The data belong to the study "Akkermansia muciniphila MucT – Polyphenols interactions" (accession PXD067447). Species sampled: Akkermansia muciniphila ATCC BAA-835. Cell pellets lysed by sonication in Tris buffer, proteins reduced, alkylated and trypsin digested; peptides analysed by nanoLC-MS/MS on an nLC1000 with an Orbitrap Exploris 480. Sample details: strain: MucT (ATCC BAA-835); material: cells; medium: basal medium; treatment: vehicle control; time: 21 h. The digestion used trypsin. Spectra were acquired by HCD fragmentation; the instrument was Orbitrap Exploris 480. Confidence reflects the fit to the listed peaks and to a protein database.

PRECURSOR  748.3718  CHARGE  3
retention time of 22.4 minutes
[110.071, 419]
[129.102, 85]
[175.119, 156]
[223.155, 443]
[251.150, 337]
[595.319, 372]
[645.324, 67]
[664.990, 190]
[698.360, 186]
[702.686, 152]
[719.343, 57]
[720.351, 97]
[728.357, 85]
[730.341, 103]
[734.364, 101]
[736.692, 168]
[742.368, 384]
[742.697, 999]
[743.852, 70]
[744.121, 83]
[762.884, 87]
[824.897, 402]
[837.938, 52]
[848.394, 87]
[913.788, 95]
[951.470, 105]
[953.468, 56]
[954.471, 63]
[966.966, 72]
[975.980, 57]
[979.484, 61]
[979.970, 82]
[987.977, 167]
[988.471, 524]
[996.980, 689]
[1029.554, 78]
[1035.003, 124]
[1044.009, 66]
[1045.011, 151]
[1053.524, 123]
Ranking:
  HIGPQGEERREMLDSLGYR: 90%
Mods: none; Formula: C94H151N31O31S; Monoisotopic mass: 2242.0913 Da; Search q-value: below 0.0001; From protein: Glycine dehydrogenase (decarboxylating) (gcvP, B2UNH4); Residues: 11-29; Protein's organism: Akkermansia muciniphila; Precursor neutral mass: 2242.094 Da
Peaks accounted for: 110.071 is immonium H | 175.119 is y1+ | 223.155 is a2+ | 251.150 is b2+ | 595.319 is y5+ | 645.324 is b11++ | 664.990 is y17+++ | 698.360 is y11++ | 702.686 is y18+++ | 719.343 is b7+ | 742.368 is precursor-H2O+++ | 742.697 is precursor-NH3+++ | 762.884 is y12++ | 824.897 is b14++ | 848.394 is b8+ | 953.468 is b17++ | 954.471 is y8+ | 987.977 is y17-H2O++ | 988.471 is y17-NH3++ | 996.980 is y17++ | 1035.003 is b18++ | 1045.011 is y18-NH3++ | 1053.524 is y18++